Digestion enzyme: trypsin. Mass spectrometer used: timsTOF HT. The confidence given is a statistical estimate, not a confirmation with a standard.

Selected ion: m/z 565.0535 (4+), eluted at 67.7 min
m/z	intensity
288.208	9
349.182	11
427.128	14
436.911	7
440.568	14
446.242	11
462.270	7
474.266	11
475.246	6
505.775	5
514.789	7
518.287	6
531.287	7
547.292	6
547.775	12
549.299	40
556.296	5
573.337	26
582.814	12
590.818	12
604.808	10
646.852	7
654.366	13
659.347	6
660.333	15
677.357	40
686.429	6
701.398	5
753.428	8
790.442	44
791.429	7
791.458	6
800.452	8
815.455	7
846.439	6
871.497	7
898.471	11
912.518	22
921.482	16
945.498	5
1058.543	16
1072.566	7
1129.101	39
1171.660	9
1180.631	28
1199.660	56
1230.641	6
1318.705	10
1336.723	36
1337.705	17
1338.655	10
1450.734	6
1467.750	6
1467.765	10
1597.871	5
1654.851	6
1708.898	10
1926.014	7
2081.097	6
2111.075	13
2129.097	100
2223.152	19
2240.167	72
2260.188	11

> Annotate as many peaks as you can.
349.182 = y(3); 446.242 = b(12)^3; 462.270 = y(4); 505.775 = b(9)-17^2; 531.287 = y(5)-18; 549.299 = y(5); 556.296 = b(10)-17^2; 659.347 = y(6)-18; 660.333 = y(6)-17; 677.357 = y(6); 790.442 = y(7); 846.439 = b(15)-17^2; 898.471 = b(16)^2; 921.482 = y(8); 1058.543 = y(9); 1129.101 = precursor^2; 1171.660 = a(11); 1199.660 = b(11); 1230.641 = y(11); 1318.705 = b(12)-18; 1336.723 = b(12); 1450.734 = b(13)-17; 1467.750 = b(13); 1654.851 = y(15); 1708.898 = b(15); 2111.075 = y(19)-18; 2129.097 = y(19)

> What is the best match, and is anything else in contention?
KGFNRPLVDTAHMLQSISSR (99%)